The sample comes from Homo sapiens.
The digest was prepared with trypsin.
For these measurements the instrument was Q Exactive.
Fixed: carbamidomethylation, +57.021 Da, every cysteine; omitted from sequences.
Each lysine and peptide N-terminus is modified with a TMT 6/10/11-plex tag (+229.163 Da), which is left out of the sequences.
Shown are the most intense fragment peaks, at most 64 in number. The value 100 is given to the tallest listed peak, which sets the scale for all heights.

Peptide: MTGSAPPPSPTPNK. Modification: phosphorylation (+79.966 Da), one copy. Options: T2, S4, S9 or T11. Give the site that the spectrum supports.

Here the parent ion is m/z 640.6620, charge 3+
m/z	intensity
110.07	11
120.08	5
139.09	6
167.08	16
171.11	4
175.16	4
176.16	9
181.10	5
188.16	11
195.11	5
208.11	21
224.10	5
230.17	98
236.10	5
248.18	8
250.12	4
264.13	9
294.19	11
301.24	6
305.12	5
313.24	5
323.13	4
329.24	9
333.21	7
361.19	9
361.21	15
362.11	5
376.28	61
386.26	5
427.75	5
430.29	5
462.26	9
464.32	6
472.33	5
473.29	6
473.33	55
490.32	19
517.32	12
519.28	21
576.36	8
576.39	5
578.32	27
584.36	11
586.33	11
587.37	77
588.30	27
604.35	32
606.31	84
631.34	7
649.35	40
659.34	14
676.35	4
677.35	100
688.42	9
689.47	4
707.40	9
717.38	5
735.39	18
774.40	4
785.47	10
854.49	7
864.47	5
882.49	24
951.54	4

S9 is the modified position, so the peptide reads MTGSAPPPS(ph)PTPNK. It is S9, and not T11, that fits y_4 at 688.42 and y_5 at 785.47. Placement on S9 fits b_4 at 606.31, b_5 at 677.35 and b_6 at 774.40; placement on S4 does not. The assignment to S9 agrees with b_3 at 519.28, b_4 at 606.31 and b_5 at 677.35, while the assignment to T2 does not.

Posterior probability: 0.98
Marked peaks:
195.11,internal PP
230.17,intact tag
294.19,y_3 2+
333.21,a_1
361.21,b_1
362.11,internal PPS(ph)
376.28,y_1
427.75,y_6-H3PO4 2+
462.26,b_2
473.29,y_2-NH3
490.32,y_2
519.28,b_3
578.32,a_4
587.37,y_3
588.30,b_4-H2O
606.31,b_4
649.35,a_5
659.34,b_5-H2O
677.35,b_5
688.42,y_4
774.40,b_6
785.47,y_5
854.49,y_6-H3PO4
951.54,y_7-H3PO4